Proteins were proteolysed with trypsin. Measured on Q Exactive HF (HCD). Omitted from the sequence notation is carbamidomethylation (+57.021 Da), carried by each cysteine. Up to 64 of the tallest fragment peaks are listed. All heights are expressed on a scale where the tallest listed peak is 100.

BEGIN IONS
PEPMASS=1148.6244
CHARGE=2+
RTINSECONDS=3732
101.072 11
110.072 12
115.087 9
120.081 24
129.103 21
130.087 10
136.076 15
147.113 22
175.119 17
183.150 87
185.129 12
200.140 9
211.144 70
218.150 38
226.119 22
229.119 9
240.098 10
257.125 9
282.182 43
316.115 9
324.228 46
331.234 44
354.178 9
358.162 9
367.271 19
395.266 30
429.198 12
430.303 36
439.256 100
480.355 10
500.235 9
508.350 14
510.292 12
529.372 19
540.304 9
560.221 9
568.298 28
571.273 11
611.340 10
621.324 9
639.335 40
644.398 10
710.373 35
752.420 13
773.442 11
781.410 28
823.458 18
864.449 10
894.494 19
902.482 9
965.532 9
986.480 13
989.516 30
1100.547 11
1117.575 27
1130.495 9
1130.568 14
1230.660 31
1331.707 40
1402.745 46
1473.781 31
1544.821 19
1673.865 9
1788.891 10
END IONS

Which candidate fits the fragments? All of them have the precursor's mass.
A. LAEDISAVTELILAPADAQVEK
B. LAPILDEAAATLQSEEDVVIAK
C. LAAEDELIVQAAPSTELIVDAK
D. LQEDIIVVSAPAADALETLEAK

LAPILDEAAATLQSEEDVVIAK, listed as B. Tally of matched b and y ions: 3 for A, 25 for B, 4 for C and 3 for D.

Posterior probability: 0.99
Interpreted peaks:
- 147.113: y1
- 218.150: y2
- 331.234: y3
- 430.303: y4
- 529.372: y5
- 644.398: y6
- 773.442: y7
- 902.482: y8
- 989.516: y9
- 1117.575: y10
- 1230.660: y11
- 1331.707: y12
- 1402.745: y13
- 1473.781: y14
- 1544.821: y15
- 1673.865: y16
- 1788.891: y17
- 185.129: b2
- 282.182: b3
- 395.266: b4
- 508.350: b5
- 752.420: b7
- 823.458: b8
- 894.494: b9
- 965.532: b10
- 129.103: y1-H2O
- 130.087: y1-NH3
- 200.140: y2-H2O
- 1100.547: y10-NH3
- 367.271: a4
- 480.355: a5
- 183.150: int(PI-CO)
- 211.144: int(PI)
- 229.119: int(LD)
- 316.115: int(DEA)
- 324.228: int(PIL)
- 358.162: int(LDE)
- 429.198: int(LDEA)
- 439.256: int(PILD)
- 568.298: int(PILDE)
- 639.335: int(PILDEA)
- 101.072: imm(Q)